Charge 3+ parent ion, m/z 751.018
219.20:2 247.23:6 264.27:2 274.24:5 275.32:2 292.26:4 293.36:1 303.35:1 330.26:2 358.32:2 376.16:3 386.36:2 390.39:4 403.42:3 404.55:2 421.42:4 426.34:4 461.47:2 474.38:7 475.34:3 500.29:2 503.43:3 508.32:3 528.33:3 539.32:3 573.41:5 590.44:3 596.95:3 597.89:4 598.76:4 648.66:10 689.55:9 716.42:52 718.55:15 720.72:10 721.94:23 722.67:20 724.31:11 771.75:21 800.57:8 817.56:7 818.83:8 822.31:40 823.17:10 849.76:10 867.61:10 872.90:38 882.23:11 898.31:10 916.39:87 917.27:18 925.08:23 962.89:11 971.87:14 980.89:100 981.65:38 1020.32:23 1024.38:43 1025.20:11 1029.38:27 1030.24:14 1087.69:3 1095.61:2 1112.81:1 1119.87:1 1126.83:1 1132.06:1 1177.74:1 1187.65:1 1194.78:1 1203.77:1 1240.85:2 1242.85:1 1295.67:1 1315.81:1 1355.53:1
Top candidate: (+57.02)-FSESTTVFTGQC(+57.02)FIDRNGK
Reliability: likely
Runners-up: n/a
Observed mass: 2250.032 Da
Ion assignments:
474.38  y4
849.76  y7
597.89  y10^2+
1295.67  y11
648.66  y11^2+
721.94  y12^2+
771.75  y13^2+
822.31  y14^2+
872.90  y15^2+
916.39  y16^2+
980.89  y17^2+
292.26  b2
421.42  b3
508.32  b4
274.24  b2-H2O
971.87  y17-H2O^2+ or y17-NH3^2+
1024.38  b17^2+ or y18^2+

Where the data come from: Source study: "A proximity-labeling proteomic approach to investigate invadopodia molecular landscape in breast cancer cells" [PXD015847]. Sample origin: Homo sapiens. The sample: strain: MDA-MB-231; material: cells; extract: avidin pulldown of biotinylated proteins. Proteolysis: trypsin. Instrument: LTQ Orbitrap Velos. Expect fragment mass errors of up to 0.5 m/z.